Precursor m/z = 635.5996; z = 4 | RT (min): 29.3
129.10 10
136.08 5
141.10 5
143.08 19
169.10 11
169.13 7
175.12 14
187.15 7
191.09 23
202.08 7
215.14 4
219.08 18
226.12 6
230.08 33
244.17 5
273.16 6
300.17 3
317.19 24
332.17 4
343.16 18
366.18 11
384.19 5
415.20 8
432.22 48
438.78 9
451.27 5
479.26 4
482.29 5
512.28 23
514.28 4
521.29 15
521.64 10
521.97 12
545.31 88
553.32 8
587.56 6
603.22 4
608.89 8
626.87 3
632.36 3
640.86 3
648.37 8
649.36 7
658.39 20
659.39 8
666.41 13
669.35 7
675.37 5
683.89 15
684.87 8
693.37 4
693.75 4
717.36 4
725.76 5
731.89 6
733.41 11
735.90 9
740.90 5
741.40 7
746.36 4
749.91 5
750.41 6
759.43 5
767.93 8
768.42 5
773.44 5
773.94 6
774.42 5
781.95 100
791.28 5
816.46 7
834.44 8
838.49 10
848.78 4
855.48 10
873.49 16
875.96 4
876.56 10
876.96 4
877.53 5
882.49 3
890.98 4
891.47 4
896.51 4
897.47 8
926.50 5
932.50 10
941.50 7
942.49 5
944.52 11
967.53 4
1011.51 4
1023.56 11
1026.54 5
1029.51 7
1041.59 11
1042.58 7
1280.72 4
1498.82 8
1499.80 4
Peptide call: SMLTVHIDGKTTTIPAGGTILDAAR, 0.99
Elemental formula: C109H187N31O36S
From protein: NADH:ubiquinone oxidoreductase (C3Y92_00840, A0A4V0YQC9)
Position in protein: 2-26
Order not fixed by the main ion series: S1-M2, T4-H6, I7-I14
Interpreted peaks: 175.12 y1 +R, 317.19 y3 +AA, 432.22 y4 +D, 545.31 y5 +L, 273.16 y5(2+), 658.39 y6 +I, 759.43 y7 +T, 816.46 y8 +G, 873.49 y9 +G, 944.52 y10 +A, 521.29 y11(2+) +P, 219.08 b2 +SM, 332.17 b3 +L, 669.35 b6 +TVH, 1498.82 b14, 749.91 b14(2+), 941.50 b19(2+), 300.17 y3-NH3, 855.48 y9-H2O, 926.50 y10-H2O, 1023.56 y11-H2O, 512.28 y11-H2O(2+), 415.20 b4-H2O, 514.28 b5-H2O, 740.90 b14-H2O(2+), 932.50 b19-H2O(2+), 191.09 a2, 141.10 PA-CO internal, 143.08 AA internal, 169.10 PA internal, 187.15 LT-CO internal, 215.14 LT internal, 226.12 PAG internal, 366.18 HID internal, 384.19 PAGGT internal, 451.27 LTVH internal, 741.40 b14-H2O(2+) 13C, 750.41 b14(2+) 13C

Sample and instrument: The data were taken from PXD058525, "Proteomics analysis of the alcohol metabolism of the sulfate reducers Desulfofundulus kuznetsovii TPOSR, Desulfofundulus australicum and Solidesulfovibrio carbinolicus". Recorded for this sample: material: cells; genotype: wild type; treatment: electron donor: ethanol; dose: 20 mM; medium: sulfate basal medium with cobalt and vitamin B12; time: mid-exponential phase. Enzyme: trypsin. Instrument: Orbitrap Exploris 480; fragmentation: HCD.